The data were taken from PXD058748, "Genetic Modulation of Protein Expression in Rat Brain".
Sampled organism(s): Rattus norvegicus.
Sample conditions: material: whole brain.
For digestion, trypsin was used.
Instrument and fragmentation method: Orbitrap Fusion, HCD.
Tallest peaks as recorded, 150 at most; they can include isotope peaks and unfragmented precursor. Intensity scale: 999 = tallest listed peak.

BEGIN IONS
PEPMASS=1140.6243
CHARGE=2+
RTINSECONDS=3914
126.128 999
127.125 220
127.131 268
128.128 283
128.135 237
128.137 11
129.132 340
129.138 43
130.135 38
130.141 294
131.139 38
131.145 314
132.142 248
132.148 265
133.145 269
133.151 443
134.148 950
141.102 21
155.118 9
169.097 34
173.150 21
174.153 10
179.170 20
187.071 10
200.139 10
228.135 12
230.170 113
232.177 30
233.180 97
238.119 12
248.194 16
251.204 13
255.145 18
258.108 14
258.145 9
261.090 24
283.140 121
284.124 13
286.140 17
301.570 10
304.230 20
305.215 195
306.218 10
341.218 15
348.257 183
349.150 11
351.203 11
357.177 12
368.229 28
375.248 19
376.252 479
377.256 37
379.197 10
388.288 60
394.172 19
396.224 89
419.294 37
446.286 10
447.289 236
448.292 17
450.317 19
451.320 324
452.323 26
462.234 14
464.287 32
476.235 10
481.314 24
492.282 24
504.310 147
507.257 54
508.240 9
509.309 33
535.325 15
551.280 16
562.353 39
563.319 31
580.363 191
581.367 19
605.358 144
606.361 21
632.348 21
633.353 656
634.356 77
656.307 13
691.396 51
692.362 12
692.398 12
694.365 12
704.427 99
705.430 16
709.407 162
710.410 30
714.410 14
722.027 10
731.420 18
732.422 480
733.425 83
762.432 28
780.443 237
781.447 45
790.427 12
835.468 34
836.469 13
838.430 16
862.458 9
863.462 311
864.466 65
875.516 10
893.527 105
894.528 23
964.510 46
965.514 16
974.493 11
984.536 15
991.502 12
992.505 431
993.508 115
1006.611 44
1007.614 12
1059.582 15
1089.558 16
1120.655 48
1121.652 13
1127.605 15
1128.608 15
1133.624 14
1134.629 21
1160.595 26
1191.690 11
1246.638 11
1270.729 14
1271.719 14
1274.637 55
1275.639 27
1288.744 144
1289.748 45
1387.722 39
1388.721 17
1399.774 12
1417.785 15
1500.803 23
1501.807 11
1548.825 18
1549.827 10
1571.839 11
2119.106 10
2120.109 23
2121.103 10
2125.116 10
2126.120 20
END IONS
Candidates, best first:
1) (tmtpro)-AAGEVMEPANLLAEEK(tmtpro) (confidence 99%)
Modified residues: a TMTpro tag on the N-terminus and a TMTpro tag on K16 | Elemental formula: C87[13C]14H168N20[15N]4O32S | Calculated mass: 2279.2328 Da | Precursor mass error: +0.5 ppm | Explained intensity: 91% | Bond coverage: 15 of 15 | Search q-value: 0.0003 | Order not fixed by the main ion series: none
Assigned peaks: tag reporter (126.13) | tag reporter (134.15) | b4 (633.35) | b5 (732.42) | b1 (376.25) | tag reporter (133.15) | b7 (992.51) | tag reporter (129.13) | y1 (451.32) | tag reporter (131.15) | b6 (863.46) | tag reporter (130.14) | tag reporter (128.13) | tag reporter (133.15) | tag reporter (127.13) | tag reporter (132.15) | tag reporter (132.14) | y4 (780.44) | tag reporter (128.14) | b2 (447.29) | tag reporter (127.13) | cleaved tag (305.22) | y2 (580.36) | a1 (348.26) | y3 (709.41) | b3 (504.31) | y9 (1288.74) | a4 (605.36) | PAN internal (283.14) | b7 isotope (993.51) | y5 (893.53) | a5 (704.43) | PANL internal (396.22) | b5 isotope (733.43) | b4 isotope (634.36) | b6 isotope (864.47) | b10 (1274.64) | y3-H2O (691.40) | y7 (1120.66) | a7 (964.51) | y4 isotope (781.45) | y9 isotope (1289.75) | y6 (1006.61) | tag reporter (129.14) | y2-H2O (562.35) | b11 (1387.72) | tag reporter (130.14) | tag reporter (131.14) | b1 isotope (377.26) | a2 (419.29) | PA internal (169.10) | a6 (835.47) | PANLL internal (509.31) | y3 isotope (710.41) | y4-H2O (762.43) | b10 isotope (1275.64) | y1 isotope (452.32) | b9 (1160.60) | ME internal (261.09) | b12 (1500.80) | y5 isotope (894.53) | PA-CO internal (141.10) | a4 isotope (606.36) | y2 isotope (581.37) | y11 (1548.83) | b11 isotope (1388.72) | b2 isotope (448.29) | GEV internal (286.14) | a7 isotope (965.51) | b8 (1089.56) | a5 isotope (705.43) | y10 (1417.79) | NLL internal (341.22) | AGE internal (258.11) | b5-H2O (714.41) | y9-NH3 (1271.72) | y9-H2O (1270.73) | a6 isotope (836.47) | y7 isotope (1121.65) | y6 isotope (1007.61) | AGEV internal (357.18) | NL internal (228.14) | y10-H2O (1399.77) | y3-H2O isotope (692.40) | b13 (1571.84) | tag reporter (128.14) | b12 isotope (1501.81) | a10 (1246.64) | y8 (1191.69) | b7-H2O (974.49) | y5-H2O (875.52) | y11 isotope (1549.83) | cleaved tag isotope (306.22) | GE internal (187.07) | NL-CO internal (200.14)